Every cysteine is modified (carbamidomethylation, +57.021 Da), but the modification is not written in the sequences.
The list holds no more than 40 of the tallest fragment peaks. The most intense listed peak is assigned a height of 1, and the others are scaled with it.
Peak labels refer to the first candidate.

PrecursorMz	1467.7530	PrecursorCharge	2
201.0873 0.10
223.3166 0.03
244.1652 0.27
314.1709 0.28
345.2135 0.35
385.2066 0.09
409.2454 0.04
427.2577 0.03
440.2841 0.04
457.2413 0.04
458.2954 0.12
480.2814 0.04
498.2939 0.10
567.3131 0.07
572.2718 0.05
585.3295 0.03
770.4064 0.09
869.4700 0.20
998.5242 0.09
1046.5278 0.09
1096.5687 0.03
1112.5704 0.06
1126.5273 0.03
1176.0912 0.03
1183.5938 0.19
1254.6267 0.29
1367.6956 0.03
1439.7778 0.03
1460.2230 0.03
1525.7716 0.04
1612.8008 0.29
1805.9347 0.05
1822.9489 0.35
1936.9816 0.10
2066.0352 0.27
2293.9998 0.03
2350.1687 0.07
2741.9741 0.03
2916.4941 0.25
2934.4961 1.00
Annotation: 244.1652 [y2 +PK] | 345.2135 [y3 +T] | 458.2954 [y4 +I] | 1046.5278 [y9] | 1183.5938 [y10 +H] | 1254.6267 [y11 +A] | 1367.6956 [y12 +I] | 1525.7716 [y14 +SA] | 1612.8008 [y15 +S] | 1822.9489 [y17 +PI] | 1936.9816 [y18 +N] | 2066.0352 [y19 +E] | 2350.1687 [y22 +GQV] | 201.0873 [b2 +EA] | 314.1709 [b3 +I] | 427.2577 [b4 +I] | 498.2939 [b5 +A] | 585.3295 [b6 +S] | 770.4064 [b8 +GQ] | 869.4700 [b9 +V] | 998.5242 [b10 +E] | 1112.5704 [b11 +N] | 440.2841 [y4-H2O] | 1805.9347 [y17-NH3] | 409.2454 [b4-H2O] | 480.2814 [b5-H2O] | 567.3131 [b6-H2O] | 2934.4961 [precursor] | 385.2066 [internal PISS]
What it could be: {"EAIIASGQVENPISSAIAHNNCTVITPK": "high"}
Mods: only the fixed ones; Elemental formula: C125H208N36O43S; Cleavages seen: 18 of 27; From protein: Putative [LysW]-aminoadipate/[LysW]-glutamate kinase (argB, A0A060HQX8); Taxon: Nitrososphaera viennensis

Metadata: The sample material stems from Nitrososphaera viennensis EN76. Experimental condition: strain: EN76; material: cells; treatment: copper limitation (TETA chelator); time: 13 days; extract: TRIzol protein extract. The digestion used trypsin. Source instrument: Q Exactive Plus. Fragments with a clear isotope pattern were recalculated as singly charged ions.